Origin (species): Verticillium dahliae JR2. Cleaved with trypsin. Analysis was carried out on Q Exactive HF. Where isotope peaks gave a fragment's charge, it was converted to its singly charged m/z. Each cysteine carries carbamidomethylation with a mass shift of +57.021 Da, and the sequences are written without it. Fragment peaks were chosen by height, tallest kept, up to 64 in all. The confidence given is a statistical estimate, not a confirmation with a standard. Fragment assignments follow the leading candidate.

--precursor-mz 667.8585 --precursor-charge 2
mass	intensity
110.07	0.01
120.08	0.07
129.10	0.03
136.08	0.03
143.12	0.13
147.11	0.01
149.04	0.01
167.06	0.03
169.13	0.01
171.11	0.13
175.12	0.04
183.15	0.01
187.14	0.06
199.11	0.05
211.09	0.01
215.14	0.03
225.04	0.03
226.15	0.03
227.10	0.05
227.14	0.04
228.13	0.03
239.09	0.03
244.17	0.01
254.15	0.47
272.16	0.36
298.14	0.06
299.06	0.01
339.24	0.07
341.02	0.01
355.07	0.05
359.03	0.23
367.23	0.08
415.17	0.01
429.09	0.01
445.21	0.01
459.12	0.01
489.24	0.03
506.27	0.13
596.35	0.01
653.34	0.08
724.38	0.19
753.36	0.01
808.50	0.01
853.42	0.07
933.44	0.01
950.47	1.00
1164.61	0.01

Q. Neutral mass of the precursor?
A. 1333.702 Da, i.e. (m/z − 1.00728) × 2.

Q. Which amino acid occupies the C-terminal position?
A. R, arginine.

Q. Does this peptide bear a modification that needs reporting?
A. No, none to report.

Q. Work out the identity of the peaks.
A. 175.12 -> y1, 506.27 -> y4, 653.34 -> y5, 724.38 -> y6, 853.42 -> y7, 950.47 -> y8, 1164.61 -> y10, 171.11 -> b2, 272.16 -> b3, 489.24 -> y4-NH3, 933.44 -> y8-NH3, 254.15 -> b3-H2O, 367.23 -> b4-H2O, 143.12 -> a2, 244.17 -> a3, 187.14 -> internal LT-CO, 199.11 -> internal PE-CO, 215.14 -> internal LT, 227.10 -> internal PE, 298.14 -> internal PEA, 445.21 -> internal PEAF, 120.08 -> imm(F)

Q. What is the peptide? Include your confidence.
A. {"GLTLPEAFPSFR": "99%"}

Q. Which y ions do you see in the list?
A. y1, y4, y5, y6, y7, y8 and y10.